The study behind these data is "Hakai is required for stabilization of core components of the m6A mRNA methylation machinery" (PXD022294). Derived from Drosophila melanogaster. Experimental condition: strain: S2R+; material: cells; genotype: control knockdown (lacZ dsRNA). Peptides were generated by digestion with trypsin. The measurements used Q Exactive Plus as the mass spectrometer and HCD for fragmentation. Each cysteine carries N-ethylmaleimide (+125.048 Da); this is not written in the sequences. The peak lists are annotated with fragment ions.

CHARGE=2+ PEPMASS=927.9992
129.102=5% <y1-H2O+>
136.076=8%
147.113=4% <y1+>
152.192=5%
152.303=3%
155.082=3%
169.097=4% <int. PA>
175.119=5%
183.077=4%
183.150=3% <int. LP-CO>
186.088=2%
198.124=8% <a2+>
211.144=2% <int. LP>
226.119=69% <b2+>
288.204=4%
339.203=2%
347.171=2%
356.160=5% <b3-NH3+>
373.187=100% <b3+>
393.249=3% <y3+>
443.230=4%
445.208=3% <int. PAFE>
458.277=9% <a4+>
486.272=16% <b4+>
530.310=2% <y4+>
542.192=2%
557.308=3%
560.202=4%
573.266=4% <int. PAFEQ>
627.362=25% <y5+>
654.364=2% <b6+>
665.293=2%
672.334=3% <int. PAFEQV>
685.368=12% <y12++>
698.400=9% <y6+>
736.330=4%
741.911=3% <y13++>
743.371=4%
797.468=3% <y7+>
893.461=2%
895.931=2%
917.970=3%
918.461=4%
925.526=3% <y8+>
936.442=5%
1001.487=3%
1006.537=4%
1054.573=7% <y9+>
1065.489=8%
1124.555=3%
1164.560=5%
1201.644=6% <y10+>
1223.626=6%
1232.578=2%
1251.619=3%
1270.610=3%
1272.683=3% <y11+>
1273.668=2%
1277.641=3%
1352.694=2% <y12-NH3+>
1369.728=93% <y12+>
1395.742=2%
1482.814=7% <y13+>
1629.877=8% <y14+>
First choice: (+26.02)-AQFLPAFEQVAPHFVK (prob. 90%)
Monoisotopic mass: 1853.9828 Da; Matched intensity: 78%; Bond coverage: 13 of 15; Protein match: FI07923p (Karybeta3, Q9VN44); Position in protein: 856-871; Taxon: Drosophila melanogaster; Precursor neutral mass: 1853.984 Da; Stretches of unproven order: A1-Q2, F14-V15